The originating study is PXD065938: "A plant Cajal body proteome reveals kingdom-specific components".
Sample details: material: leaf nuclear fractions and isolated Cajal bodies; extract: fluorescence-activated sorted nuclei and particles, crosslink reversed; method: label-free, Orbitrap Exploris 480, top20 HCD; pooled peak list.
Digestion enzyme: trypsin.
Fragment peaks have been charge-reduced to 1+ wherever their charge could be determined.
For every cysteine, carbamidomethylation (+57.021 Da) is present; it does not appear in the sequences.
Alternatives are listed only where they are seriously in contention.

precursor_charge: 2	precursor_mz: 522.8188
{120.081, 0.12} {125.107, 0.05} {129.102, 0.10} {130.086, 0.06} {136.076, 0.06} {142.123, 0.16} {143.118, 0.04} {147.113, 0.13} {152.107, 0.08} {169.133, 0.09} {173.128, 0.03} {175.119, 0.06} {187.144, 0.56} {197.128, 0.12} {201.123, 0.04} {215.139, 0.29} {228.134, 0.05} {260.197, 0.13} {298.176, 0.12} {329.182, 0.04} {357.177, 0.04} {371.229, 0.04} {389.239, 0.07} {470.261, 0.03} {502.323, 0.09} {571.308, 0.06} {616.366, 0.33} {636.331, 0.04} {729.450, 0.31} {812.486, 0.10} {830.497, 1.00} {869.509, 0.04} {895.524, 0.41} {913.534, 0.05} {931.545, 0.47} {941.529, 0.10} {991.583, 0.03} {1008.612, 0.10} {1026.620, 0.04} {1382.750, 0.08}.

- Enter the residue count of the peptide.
  The peptide has 9 residues.

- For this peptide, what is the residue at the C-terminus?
  Lysine, i.e. K.

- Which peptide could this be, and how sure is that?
  LTTLNLELK (0.99)

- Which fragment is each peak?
  129.10: y1-H2O, 130.09: y1-NH3, 147.11: y1, 187.14: a2, 197.13: b2-H2O, 215.14: b2, 228.13: int LN, 260.20: y2, 298.18: b3-H2O, 329.18: int TLN, 357.18: int NLE, 371.23: y3-H2O, 389.24: y3, 470.26: int LNLE, 502.32: y4, 616.37: y5, 729.45: y6, 812.49: y7-H2O, 830.50: y7, 913.53: y8-H2O, 931.55: y8